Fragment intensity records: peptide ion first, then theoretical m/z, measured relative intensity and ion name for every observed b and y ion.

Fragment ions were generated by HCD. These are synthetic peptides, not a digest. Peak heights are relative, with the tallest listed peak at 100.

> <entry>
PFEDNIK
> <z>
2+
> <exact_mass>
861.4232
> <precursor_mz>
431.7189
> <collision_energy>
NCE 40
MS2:
147.113 Th / 100 y1, 245.128 Th / 28 b2, 260.197 Th / 22 y2, 374.171 Th / 9 b3, 374.240 Th / 14 y3, 489.198 Th / 12 b4,
489.267 Th / 16 y4, 618.309 Th / 17 y5, 765.378 Th / 43 y6
//

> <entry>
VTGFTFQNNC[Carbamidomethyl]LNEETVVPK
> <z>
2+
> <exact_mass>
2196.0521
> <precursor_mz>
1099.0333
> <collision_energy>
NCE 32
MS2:
147.113 Th / 14 y1, 201.123 Th / 7 b2, 244.166 Th / 100 y2, 343.234 Th / 28 y3, 405.213 Th / 6 b4, 442.302 Th / 4 y4,
506.261 Th / 4 b5, 543.350 Th / 7 y5, 801.435 Th / 5 y7, 915.478 Th / 8 y8, 1009.474 Th / 5 b9, 1028.562 Th / 7 y9,
1188.593 Th / 7 y10, 1302.636 Th / 8 y11, 1416.679 Th / 10 y12, 1544.737 Th / 5 y13
//

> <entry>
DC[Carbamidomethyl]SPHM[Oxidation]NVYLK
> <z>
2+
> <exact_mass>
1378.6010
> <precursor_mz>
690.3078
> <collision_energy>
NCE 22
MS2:
147.113 Th / 36 y1, 260.197 Th / 21 y2, 276.065 Th / 54 b2, 363.097 Th / 26 b3, 423.260 Th / 19 y3, 460.737 Th / 30 y7++,
479.181 Th / 9 b8++, 509.263 Th / 100 y8++, 552.779 Th / 71 y9++, 560.713 Th / 11 b9++, 617.255 Th / 11 b10++, 632.794 Th / 99 y10++,
636.372 Th / 7 y5, 783.407 Th / 13 y6, 858.287 Th / 8 b7, 920.466 Th / 11 y7, 957.355 Th / 28 b8, 1017.519 Th / 79 y8,
1104.551 Th / 30 y9, 1120.419 Th / 26 b9, 1233.503 Th / 27 b10
//

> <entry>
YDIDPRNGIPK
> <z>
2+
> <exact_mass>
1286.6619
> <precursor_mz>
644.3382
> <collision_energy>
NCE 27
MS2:
147.113 Th / 7 y1, 244.166 Th / 100 y2, 279.098 Th / 18 b2, 357.250 Th / 1 y3, 391.238 Th / 62 y7++, 392.182 Th / 3 b3,
414.271 Th / 1 y4, 448.751 Th / 2 y8++, 466.217 Th / 2 b8++, 505.293 Th / 28 y9++, 507.209 Th / 23 b4, 522.759 Th / 1 b9++,
528.314 Th / 1 y5, 562.807 Th / 6 y10++, 571.285 Th / 2 b10++, 760.362 Th / 1 b6, 781.468 Th / 51 y7, 874.405 Th / 1 b7,
896.495 Th / 5 y8, 931.427 Th / 6 b8, 1009.579 Th / 2 y9, 1044.511 Th / 74 b9, 1124.606 Th / 2 y10
//

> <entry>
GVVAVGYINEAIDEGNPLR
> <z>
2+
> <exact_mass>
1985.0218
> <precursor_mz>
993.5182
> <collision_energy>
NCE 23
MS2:
157.097 Th / 3 b2, 175.119 Th / 12 y1, 256.166 Th / 26 b3, 327.203 Th / 100 b4, 385.256 Th / 65 y3, 426.271 Th / 86 b5,
483.293 Th / 26 b6, 499.299 Th / 14 y4, 556.320 Th / 35 y5, 646.356 Th / 47 b7, 685.363 Th / 21 y6, 752.376 Th / 1 y13++,
759.440 Th / 52 b8, 780.886 Th / 8 y14++, 800.390 Th / 76 y7, 830.420 Th / 30 y15++, 865.939 Th / 41 y16++, 873.483 Th / 11 b9,
913.474 Th / 37 y8, 915.473 Th / 21 y17++, 984.511 Th / 82 y9, 1002.525 Th / 24 b10, 1073.563 Th / 22 b11, 1113.553 Th / 26 y10,
1186.647 Th / 26 b12, 1227.596 Th / 91 y11, 1301.674 Th / 9 b13, 1340.680 Th / 58 y12, 1430.716 Th / 10 b14, 1487.738 Th / 5 b15,
1503.744 Th / 25 y13, 1560.765 Th / 90 y14, 1601.781 Th / 12 b16, 1659.834 Th / 12 y15, 1730.871 Th / 4 y16, 1811.917 Th / 3 b18
//